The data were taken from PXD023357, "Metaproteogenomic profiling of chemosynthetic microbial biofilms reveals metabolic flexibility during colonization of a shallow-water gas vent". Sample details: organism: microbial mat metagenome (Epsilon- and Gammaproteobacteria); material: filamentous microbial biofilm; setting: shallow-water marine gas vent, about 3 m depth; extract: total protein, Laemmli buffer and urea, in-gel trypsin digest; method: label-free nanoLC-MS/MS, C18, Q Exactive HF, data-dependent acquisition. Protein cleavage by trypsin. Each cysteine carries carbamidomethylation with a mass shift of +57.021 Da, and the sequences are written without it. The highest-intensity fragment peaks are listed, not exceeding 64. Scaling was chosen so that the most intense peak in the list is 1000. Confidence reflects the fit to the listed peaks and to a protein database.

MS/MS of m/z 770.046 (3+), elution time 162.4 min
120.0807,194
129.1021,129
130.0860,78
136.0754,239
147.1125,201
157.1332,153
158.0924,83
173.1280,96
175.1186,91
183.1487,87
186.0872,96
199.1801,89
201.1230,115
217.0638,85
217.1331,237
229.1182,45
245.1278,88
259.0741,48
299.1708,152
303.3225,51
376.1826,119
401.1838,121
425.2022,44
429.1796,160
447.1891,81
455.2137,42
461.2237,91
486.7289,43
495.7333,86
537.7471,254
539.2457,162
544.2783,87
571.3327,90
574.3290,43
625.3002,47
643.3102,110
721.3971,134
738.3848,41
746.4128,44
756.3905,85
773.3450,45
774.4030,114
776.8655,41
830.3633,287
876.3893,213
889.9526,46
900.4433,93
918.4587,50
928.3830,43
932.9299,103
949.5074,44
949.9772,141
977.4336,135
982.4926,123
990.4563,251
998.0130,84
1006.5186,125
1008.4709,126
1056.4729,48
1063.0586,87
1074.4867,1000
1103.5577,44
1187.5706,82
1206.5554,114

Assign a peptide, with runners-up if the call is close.
EM(ox)GILTLM(ox)SLIPFGSFYNDK
Probability: 99%

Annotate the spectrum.
y1	147.1125
y3	376.1826
y4	539.2457
y6	773.3450
y7	830.3633
y8	977.4336
y9	1074.4867
y9^2	537.7471
y10	1187.5706
b4	447.1891
b7	774.4030
b9	1008.4709
y1-H2O	129.1021
y1-NH3	130.0860
y9-H2O	1056.4729
b2-H2O	259.0741
b4-H2O	429.1796
b6-H2O	643.3102
b7-H2O	756.3905
b9-H2O	990.4563
a7	746.4128
internal SL-CO	173.1280
internal SL	201.1230
internal PF-CO	217.1331
internal PF	245.1278
F immonium	120.0807
Y immonium	136.0754